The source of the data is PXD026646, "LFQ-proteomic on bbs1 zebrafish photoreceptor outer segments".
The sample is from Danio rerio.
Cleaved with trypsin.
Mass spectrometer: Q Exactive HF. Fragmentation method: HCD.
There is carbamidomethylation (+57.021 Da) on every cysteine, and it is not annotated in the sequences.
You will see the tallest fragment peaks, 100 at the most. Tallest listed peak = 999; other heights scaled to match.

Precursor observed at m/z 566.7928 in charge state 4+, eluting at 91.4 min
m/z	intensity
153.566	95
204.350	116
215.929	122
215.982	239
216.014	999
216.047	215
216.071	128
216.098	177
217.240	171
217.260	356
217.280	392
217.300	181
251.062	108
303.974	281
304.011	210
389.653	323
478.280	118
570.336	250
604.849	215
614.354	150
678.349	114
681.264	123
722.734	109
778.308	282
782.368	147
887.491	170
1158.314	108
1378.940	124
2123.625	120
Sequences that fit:
- INLIHLNHIASLFPEDM(ox)DR | 0.60
Precursor neutral mass: 2263.142 Da
Marked peaks: {"389.653": "y6++", "478.280": "b8++", "570.336": "b10++", "604.849": "b11-H2O++", "681.264": "y5", "778.308": "y6"}